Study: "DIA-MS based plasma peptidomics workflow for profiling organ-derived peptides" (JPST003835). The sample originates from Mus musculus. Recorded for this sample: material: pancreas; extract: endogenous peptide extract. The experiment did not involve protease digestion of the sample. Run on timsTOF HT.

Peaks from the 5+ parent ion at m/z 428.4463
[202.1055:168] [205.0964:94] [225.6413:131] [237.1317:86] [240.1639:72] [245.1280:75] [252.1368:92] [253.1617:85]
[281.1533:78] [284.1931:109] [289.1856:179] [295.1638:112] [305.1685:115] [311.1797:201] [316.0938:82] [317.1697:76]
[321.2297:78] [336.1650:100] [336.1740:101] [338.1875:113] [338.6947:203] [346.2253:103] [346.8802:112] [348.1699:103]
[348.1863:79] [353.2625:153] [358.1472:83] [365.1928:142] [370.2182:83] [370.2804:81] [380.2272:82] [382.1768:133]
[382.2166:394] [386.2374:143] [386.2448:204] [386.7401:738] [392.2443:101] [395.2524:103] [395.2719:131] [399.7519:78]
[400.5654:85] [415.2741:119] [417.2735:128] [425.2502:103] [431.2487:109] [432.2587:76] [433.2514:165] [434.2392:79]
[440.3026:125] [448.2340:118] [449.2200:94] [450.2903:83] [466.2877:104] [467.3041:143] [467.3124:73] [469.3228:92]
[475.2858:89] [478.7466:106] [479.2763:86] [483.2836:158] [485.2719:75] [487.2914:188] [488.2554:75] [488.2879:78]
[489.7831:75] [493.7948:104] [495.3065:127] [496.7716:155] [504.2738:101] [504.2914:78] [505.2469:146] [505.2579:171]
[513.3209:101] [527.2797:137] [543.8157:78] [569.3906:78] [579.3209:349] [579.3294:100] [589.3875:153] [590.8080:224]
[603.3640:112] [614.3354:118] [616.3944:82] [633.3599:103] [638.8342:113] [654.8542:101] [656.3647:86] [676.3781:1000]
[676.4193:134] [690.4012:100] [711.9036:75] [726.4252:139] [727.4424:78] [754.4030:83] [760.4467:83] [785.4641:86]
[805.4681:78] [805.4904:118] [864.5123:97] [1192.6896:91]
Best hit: NVRALYIKSTMGKPQRLY (99%)
Modified residues: none
Formula: C96H160N28O25S
Theoretical neutral mass: 2137.1830 Da
Bond coverage: 9 of 17
Protein match: Large ribosomal subunit protein uL1 (Rpl10a, P53026)
Location: 200-217
Taxon: Mus musculus
Neutral mass: 2137.195 Da
Stretches of unproven order: N1-R3, A4-I7, G12-K13, Q15-R16, L17-Y18
Peak identities: 295.1638 -> y2, 579.3209 -> y4, 676.3781 -> y5, 338.6947 -> y5 2+, 431.2487 -> y7 2+, 496.7716 -> y8 2+, 365.1928 -> y9 3+, 590.8080 -> y10 2+, 654.8542 -> y11 2+, 370.2182 -> b3, 433.2514 -> y3-H2O, 434.2392 -> y3-NH3, 488.2554 -> y8-NH3 2+, 382.2166 -> internal PQR, 504.2914 -> internal RALY